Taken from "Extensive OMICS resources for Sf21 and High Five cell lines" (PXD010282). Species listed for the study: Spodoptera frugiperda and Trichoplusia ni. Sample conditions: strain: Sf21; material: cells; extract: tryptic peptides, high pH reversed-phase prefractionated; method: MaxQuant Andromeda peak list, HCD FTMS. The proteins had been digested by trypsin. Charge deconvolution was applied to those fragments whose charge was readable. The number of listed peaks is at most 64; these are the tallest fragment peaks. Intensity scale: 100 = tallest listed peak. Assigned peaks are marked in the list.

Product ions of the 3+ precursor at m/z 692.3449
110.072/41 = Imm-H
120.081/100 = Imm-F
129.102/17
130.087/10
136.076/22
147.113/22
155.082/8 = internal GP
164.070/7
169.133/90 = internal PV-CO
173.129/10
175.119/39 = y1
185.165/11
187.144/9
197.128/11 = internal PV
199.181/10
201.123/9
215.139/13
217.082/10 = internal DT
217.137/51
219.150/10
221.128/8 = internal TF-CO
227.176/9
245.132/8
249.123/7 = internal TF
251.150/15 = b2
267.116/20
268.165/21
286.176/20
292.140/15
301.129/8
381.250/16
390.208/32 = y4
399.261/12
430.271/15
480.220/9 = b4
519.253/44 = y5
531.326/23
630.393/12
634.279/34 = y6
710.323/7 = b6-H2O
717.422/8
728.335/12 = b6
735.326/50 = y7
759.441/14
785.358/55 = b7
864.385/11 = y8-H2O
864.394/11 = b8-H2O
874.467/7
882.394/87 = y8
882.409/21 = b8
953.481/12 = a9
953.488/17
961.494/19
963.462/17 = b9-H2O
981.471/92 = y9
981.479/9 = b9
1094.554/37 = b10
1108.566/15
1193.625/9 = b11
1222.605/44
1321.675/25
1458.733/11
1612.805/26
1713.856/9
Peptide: LHNDTFGPVLVFTDEGSAR
Confidence: almost certain, 99%
Modified residues: none; Precursor mass error: +0.4 ppm; Matched intensity: 60%; Cleavages seen: 13 of 18; Protein match: b(0,+)-type amino acid transporter 1 (LOC118262616, A0A2H1WVD7); Taxon: Spodoptera frugiperda; Precursor neutral mass: 2074.013 Da; Residues whose order the peaks leave open: L1-H2, N3-D4, T5-F6, G16-A18